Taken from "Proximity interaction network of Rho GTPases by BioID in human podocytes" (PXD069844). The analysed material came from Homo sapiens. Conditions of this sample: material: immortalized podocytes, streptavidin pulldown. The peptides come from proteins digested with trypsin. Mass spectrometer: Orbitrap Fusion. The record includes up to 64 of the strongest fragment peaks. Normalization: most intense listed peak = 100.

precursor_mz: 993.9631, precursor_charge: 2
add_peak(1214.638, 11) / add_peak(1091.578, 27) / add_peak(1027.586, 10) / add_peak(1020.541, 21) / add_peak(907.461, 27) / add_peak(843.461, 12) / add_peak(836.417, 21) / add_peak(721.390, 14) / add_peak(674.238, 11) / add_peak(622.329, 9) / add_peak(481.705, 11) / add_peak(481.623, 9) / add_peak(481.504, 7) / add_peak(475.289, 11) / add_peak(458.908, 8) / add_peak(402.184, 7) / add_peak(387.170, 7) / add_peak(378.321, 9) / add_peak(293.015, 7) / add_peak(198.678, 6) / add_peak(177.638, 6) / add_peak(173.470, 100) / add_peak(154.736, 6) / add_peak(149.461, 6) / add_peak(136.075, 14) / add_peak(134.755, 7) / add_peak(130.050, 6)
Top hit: EGTYDGSWALADVM(+15.99)SQLK (0.90)
Calculated mass: 1985.9041 Da
Precursor error: +3.8 ppm
Cleavages seen: 7 of 17
Species: Homo sapiens
Precursor neutral mass: 1985.912 Da
Labelled peaks:
add_peak(1214.638, 11) "unassigned" / add_peak(1091.578, 27) "y10" / add_peak(1027.586, 10) "y10-CH4SO" / add_peak(1020.541, 21) "y9" / add_peak(907.461, 27) "y8" / add_peak(843.461, 12) "y8-CH4SO" / add_peak(836.417, 21) "y7" / add_peak(721.390, 14) "y6" / add_peak(674.238, 11) "unassigned" / add_peak(622.329, 9) "y5" / add_peak(481.705, 11) "unassigned" / add_peak(481.623, 9) "unassigned" / add_peak(481.504, 7) "unassigned" / add_peak(475.289, 11) "y4" / add_peak(458.908, 8) "unassigned" / add_peak(402.184, 7) "unassigned" / add_peak(387.170, 7) "unassigned" / add_peak(378.321, 9) "unassigned" / add_peak(293.015, 7) "unassigned" / add_peak(198.678, 6) "unassigned" / add_peak(177.638, 6) "unassigned" / add_peak(173.470, 100) "unassigned" / add_peak(154.736, 6) "unassigned" / add_peak(149.461, 6) "unassigned" / add_peak(136.075, 14) "immonium Y" / add_peak(134.755, 7) "unassigned" / add_peak(130.050, 6) "unassigned"